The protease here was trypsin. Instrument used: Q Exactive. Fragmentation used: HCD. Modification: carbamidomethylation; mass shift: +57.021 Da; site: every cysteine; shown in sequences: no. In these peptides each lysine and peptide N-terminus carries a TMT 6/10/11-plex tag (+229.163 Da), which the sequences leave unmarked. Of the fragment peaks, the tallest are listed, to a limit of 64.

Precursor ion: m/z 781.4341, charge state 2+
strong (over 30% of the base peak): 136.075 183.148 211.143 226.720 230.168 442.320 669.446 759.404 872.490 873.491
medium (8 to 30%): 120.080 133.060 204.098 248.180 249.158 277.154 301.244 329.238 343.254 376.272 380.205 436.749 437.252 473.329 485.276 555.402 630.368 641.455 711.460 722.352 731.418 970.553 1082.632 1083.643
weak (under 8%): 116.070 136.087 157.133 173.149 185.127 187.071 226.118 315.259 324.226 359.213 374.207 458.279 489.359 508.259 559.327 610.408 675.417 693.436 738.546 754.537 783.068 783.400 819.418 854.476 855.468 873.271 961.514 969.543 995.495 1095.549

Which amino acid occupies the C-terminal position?
N = asparagine.

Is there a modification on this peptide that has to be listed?
Modifications to report: none.

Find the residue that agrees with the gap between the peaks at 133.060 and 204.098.
Between the peaks lies a gap of 71.038, matching alanine (A), for which the residue mass is 71.037.

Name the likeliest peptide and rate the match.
{"EVTAELPIYLAN": 0.99}

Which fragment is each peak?
872.490 b6 | 759.404 b5 | 136.075 immonium Y | 230.168 cleaved tag | 133.060 y1 | 630.368 b4 | 204.098 y2 | 1082.632 b8 | 731.418 a5 | 458.279 b2 | 559.327 b3 | 359.213 b1 | 324.226 internal LPI | 969.543 b7 | 187.071 y2-NH3 | 374.207 internal PIY | 855.468 b6-H2O iso1 | 854.476 b6-H2O

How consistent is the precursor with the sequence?
m/z (calc) = 781.4374; error = -4.2 ppm.